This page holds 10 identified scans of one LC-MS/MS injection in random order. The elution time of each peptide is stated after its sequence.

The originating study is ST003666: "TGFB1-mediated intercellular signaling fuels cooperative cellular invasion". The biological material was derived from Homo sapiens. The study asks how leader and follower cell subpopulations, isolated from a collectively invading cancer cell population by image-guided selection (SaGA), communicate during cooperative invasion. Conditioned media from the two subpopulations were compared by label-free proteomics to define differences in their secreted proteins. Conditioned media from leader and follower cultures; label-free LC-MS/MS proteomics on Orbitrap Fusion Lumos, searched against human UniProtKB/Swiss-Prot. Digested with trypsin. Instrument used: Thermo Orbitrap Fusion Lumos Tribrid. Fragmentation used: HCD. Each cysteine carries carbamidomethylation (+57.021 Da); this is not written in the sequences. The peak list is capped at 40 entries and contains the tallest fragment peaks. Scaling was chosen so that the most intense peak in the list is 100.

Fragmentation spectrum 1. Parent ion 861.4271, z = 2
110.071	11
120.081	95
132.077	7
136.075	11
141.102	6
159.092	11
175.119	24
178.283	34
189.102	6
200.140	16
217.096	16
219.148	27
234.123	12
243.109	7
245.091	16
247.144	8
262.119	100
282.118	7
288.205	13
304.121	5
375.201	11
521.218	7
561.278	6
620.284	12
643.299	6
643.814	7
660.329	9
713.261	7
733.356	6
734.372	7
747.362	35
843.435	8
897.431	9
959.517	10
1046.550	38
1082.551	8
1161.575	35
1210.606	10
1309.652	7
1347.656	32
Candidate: FNIWDSVLSNEEIR 0.99
Peak assignments:
110.071	11	?
120.081	95	imm. F
132.077	7	?
136.075	11	?
141.102	6	?
159.092	11	imm. W
175.119	24	y1
178.283	34	?
189.102	6	?
200.140	16	?
217.096	16	?
219.148	27	?
234.123	12	a2
243.109	7	?
245.091	16	b2-17
247.144	8	?
262.119	100	b2
282.118	7	?
288.205	13	y2
304.121	5	?
375.201	11	b3
521.218	7	?
561.278	6	b4
620.284	12	?
643.299	6	y5-17
643.814	7	?
660.329	9	y5
713.261	7	?
733.356	6	?
734.372	7	?
747.362	35	y6
843.435	8	?
897.431	9	?
959.517	10	y8
1046.550	38	y9
1082.551	8	?
1161.575	35	y10
1210.606	10	?
1309.652	7	?
1347.656	32	y11
Recorded at 54.3 min

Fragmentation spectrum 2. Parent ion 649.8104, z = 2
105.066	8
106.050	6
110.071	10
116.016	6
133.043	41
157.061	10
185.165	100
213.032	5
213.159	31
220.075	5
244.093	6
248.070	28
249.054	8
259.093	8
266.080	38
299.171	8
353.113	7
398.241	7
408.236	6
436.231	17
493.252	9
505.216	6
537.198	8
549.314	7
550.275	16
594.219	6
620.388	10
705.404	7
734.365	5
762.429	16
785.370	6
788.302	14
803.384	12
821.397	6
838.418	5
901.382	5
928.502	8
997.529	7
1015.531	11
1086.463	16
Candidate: VLGQLHGGPSSCS 0.99
Peak assignments:
105.066	8	?
106.050	6	y1
110.071	10	imm. H
116.016	6	?
133.043	41	imm. C(cam)
157.061	10	?
185.165	100	a2
213.032	5	?
213.159	31	b2
220.075	5	?
244.093	6	?
248.070	28	y2-18
249.054	8	?
259.093	8	?
266.080	38	y2
299.171	8	internal-LGQ
353.113	7	y3
398.241	7	b4
408.236	6	?
436.231	17	internal-GQLH
493.252	9	?
505.216	6	?
537.198	8	y5
549.314	7	?
550.275	16	?
594.219	6	y6
620.388	10	?
705.404	7	b7
734.365	5	?
762.429	16	b8
785.370	6	?
788.302	14	y8
803.384	12	?
821.397	6	?
838.418	5	?
901.382	5	y9
928.502	8	b10-18
997.529	7	?
1015.531	11	b11-18
1086.463	16	y11
Recorded at 11.0 min

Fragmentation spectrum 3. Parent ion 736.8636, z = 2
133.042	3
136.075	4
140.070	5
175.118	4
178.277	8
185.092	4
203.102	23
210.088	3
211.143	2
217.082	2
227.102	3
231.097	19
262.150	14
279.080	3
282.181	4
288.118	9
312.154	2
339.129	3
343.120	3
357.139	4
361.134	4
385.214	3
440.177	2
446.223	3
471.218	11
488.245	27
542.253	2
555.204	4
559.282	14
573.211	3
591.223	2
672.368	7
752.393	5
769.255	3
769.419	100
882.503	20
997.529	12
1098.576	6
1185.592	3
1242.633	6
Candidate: TEGSTDLPLAPESR 0.99
Peak assignments:
133.042	3	?
136.075	4	?
140.070	5	?
175.118	4	y1
178.277	8	?
185.092	4	?
203.102	23	a2
210.088	3	?
211.143	2	internal-LP
217.082	2	internal-TD
227.102	3	internal-PE
231.097	19	b2
262.150	14	y2
279.080	3	?
282.181	4	internal-PLA
288.118	9	b3
312.154	2	?
339.129	3	?
343.120	3	?
357.139	4	b4-18
361.134	4	internal-GSTD
385.214	3	y7^2+
440.177	2	?
446.223	3	?
471.218	11	y4-17
488.245	27	y4
542.253	2	y5-17
555.204	4	?
559.282	14	y5
573.211	3	b6-18
591.223	2	b6
672.368	7	y6
752.393	5	y7-17
769.255	3	?
769.419	100	y7
882.503	20	y8
997.529	12	y9
1098.576	6	y10
1185.592	3	?
1242.633	6	y12
Recorded at 22.1 min

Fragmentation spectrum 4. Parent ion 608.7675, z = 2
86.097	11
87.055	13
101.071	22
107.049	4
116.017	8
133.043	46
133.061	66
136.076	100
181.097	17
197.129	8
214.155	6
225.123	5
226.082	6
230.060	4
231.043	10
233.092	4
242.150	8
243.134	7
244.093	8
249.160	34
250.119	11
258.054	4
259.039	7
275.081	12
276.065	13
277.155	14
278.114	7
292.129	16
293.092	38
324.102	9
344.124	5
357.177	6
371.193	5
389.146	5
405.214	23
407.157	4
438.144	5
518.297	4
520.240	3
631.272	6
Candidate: LYQLENYCN 0.99
Peak assignments:
86.097	11	imm. L/I
87.055	13	imm. N
101.071	22	imm. Q
107.049	4	?
116.017	8	?
133.043	46	imm. C(cam)
133.061	66	y1
136.076	100	imm. Y
181.097	17	?
197.129	8	?
214.155	6	internal-QL-28
225.123	5	internal-LE-18
226.082	6	internal-EN-18
230.060	4	?
231.043	10	?
233.092	4	?
242.150	8	internal-QL
243.134	7	internal-LE
244.093	8	internal-EN
249.160	34	a2
250.119	11	internal-NY-28
258.054	4	?
259.039	7	?
275.081	12	y2-18
276.065	13	y2-17
277.155	14	b2
278.114	7	internal-NY
292.129	16	internal-YQ
293.092	38	y2
324.102	9	internal-YC
344.124	5	?
357.177	6	internal-LEN
371.193	5	internal-QLE
389.146	5	internal-ENY-18
405.214	23	b3
407.157	4	internal-ENY
438.144	5	y3-18
518.297	4	b4
520.240	3	internal-LENY
631.272	6	?
Recorded at 24.5 min

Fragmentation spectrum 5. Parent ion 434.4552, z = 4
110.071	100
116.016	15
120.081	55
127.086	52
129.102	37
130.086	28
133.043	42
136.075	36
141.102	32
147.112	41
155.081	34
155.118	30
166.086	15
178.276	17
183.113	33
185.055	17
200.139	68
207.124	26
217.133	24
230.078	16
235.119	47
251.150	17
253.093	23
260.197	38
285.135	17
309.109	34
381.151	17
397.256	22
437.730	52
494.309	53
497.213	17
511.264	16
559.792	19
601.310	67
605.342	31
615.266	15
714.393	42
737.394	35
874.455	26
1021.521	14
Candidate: NLDNCPFHDQPHLK 0.99
Peak assignments:
110.071	100	imm. H
116.016	15	?
120.081	55	imm. F
127.086	52	?
129.102	37	y1-18
130.086	28	y1-17
133.043	42	imm. C(cam)
136.075	36	?
141.102	32	?
147.112	41	y1
155.081	34	?
155.118	30	?
166.086	15	?
178.276	17	?
183.113	33	?
185.055	17	?
200.139	68	a2
207.124	26	internal-PH-28
217.133	24	?
230.078	16	internal-DN
235.119	47	internal-PH
251.150	17	internal-HL
253.093	23	internal-HD
260.197	38	y2
285.135	17	internal-FH
309.109	34	?
381.151	17	internal-HDQ
397.256	22	y3
437.730	52	y7^2+
494.309	53	y4
497.213	17	internal-PFHD
511.264	16	y8^2+
559.792	19	y9^2+
601.310	67	?
605.342	31	y5-17
615.266	15	?
714.393	42	?
737.394	35	y6
874.455	26	y7
1021.521	14	y8
Recorded at 14.7 min

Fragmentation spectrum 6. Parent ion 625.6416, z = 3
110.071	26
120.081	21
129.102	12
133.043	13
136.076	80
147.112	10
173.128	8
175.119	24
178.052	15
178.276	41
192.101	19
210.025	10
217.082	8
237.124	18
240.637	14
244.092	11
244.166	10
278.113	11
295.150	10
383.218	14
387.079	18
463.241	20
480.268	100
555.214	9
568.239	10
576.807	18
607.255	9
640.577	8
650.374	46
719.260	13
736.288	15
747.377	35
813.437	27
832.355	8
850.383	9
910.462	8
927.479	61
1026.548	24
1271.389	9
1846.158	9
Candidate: YTQDNNIVNYGIPAHR 0.99
Peak assignments:
110.071	26	imm. H
120.081	21	?
129.102	12	?
133.043	13	?
136.076	80	imm. Y
147.112	10	?
173.128	8	?
175.119	24	y1
178.052	15	?
178.276	41	?
192.101	19	?
210.025	10	?
217.082	8	?
237.124	18	a2
240.637	14	y4^2+
244.092	11	internal-QD
244.166	10	?
278.113	11	internal-NY
295.150	10	y2-17
383.218	14	y3
387.079	18	?
463.241	20	y4-17
480.268	100	y4
555.214	9	?
568.239	10	?
576.807	18	?
607.255	9	?
640.577	8	?
650.374	46	y6
719.260	13	b6-17
736.288	15	b6
747.377	35	?
813.437	27	y7
832.355	8	b7-17
850.383	9	?
910.462	8	y8-17
927.479	61	y8
1026.548	24	y9
1271.389	9	?
1846.158	9	?
Recorded at 21.5 min

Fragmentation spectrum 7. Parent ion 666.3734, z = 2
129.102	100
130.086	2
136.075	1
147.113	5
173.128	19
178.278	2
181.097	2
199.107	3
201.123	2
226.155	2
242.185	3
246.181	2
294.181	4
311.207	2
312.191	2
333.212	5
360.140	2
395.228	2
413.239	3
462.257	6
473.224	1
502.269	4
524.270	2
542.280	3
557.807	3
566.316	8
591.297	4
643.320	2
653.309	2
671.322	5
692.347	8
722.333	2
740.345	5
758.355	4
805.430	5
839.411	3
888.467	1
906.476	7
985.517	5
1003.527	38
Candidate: SLKPTLTEESVK 0.99
Peak assignments:
129.102	100	y1-18
130.086	2	y1-17
136.075	1	?
147.113	5	y1
173.128	19	a2
178.278	2	?
181.097	2	internal-PT-18
199.107	3	internal-PT
201.123	2	b2
226.155	2	internal-KP
242.185	3	internal-LK
246.181	2	y2
294.181	4	?
311.207	2	b3-18
312.191	2	b3-17
333.212	5	y3
360.140	2	internal-TEE
395.228	2	?
413.239	3	internal-PTLT
462.257	6	y4
473.224	1	internal-LTEE
502.269	4	y9^2+
524.270	2	?
542.280	3	internal-PTLTE
557.807	3	y10-17^2+
566.316	8	y10^2+
591.297	4	y5
643.320	2	?
653.309	2	?
671.322	5	internal-PTLTEE
692.347	8	y6
722.333	2	?
740.345	5	?
758.355	4	?
805.430	5	y7
839.411	3	?
888.467	1	y8-18
906.476	7	y8
985.517	5	y9-18
1003.527	38	y9
Recorded at 12.3 min

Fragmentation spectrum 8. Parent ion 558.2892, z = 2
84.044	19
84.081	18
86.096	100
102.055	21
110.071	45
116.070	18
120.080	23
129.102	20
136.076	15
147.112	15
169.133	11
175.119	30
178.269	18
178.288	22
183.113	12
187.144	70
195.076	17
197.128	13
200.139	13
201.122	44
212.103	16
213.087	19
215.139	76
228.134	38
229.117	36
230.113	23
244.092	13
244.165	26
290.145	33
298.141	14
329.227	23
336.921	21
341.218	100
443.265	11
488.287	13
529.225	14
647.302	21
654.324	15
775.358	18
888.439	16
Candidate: VGEDQVFPPK 0.98
Peak assignments:
84.044	19	imm. E-18
84.081	18	imm. K-17
86.096	100	?
102.055	21	imm. E
110.071	45	?
116.070	18	?
120.080	23	imm. F
129.102	20	a2
136.076	15	?
147.112	15	y1
169.133	11	?
175.119	30	?
178.269	18	?
178.288	22	?
183.113	12	?
187.144	70	?
195.076	17	?
197.128	13	?
200.139	13	?
201.122	44	?
212.103	16	?
213.087	19	?
215.139	76	?
228.134	38	?
229.117	36	?
230.113	23	?
244.092	13	?
244.165	26	y2
290.145	33	?
298.141	14	?
329.227	23	?
336.921	21	?
341.218	100	y3
443.265	11	?
488.287	13	y4
529.225	14	b5
647.302	21	?
654.324	15	?
775.358	18	b7
888.439	16	?
Recorded at 17.5 min

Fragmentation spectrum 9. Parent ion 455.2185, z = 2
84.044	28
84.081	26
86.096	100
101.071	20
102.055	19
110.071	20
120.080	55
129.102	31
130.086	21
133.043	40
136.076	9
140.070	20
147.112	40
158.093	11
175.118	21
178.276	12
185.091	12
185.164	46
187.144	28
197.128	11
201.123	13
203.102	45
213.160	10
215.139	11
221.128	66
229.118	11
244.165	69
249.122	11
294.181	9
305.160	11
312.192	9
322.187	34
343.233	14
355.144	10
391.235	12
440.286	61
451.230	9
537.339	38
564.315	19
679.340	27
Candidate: TEDLEFR 0.99
Peak assignments:
84.044	28	imm. E-18
84.081	26	?
86.096	100	imm. L/I
101.071	20	?
102.055	19	imm. E
110.071	20	?
120.080	55	imm. F
129.102	31	?
130.086	21	?
133.043	40	?
136.076	9	?
140.070	20	?
147.112	40	?
158.093	11	y1-17
175.118	21	y1
178.276	12	?
185.091	12	?
185.164	46	?
187.144	28	?
197.128	11	?
201.123	13	?
203.102	45	a2
213.160	10	?
215.139	11	?
221.128	66	?
229.118	11	?
244.165	69	?
249.122	11	?
294.181	9	?
305.160	11	y2-17
312.192	9	?
322.187	34	y2
343.233	14	?
355.144	10	?
391.235	12	?
440.286	61	?
451.230	9	y3
537.339	38	?
564.315	19	y4
679.340	27	y5
Recorded at 13.2 min

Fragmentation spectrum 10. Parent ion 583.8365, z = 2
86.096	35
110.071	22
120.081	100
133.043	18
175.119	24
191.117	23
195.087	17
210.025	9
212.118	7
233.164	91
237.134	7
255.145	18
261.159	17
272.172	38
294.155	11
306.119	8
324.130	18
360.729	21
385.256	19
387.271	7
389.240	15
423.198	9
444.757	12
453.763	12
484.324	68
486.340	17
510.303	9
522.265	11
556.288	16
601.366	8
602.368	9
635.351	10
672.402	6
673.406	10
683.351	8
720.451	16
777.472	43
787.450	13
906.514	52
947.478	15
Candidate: FIEGHVVIPR 0.99
Peak assignments:
86.096	35	imm. L/I
110.071	22	imm. H
120.081	100	imm. F
133.043	18	?
175.119	24	y1
191.117	23	?
195.087	17	internal-GH
210.025	9	?
212.118	7	?
233.164	91	a2
237.134	7	internal-HV
255.145	18	y2-17
261.159	17	b2
272.172	38	y2
294.155	11	internal-GHV
306.119	8	internal-EGH-18
324.130	18	internal-EGH
360.729	21	y6^2+
385.256	19	y3
387.271	7	?
389.240	15	y7^2+
423.198	9	internal-EGHV
444.757	12	y8-18^2+
453.763	12	y8^2+
484.324	68	y4
486.340	17	?
510.303	9	y9^2+
522.265	11	?
556.288	16	?
601.366	8	?
602.368	9	?
635.351	10	?
672.402	6	?
673.406	10	?
683.351	8	b6
720.451	16	y6
777.472	43	y7
787.450	13	?
906.514	52	y8
947.478	15	?
Recorded at 21.5 min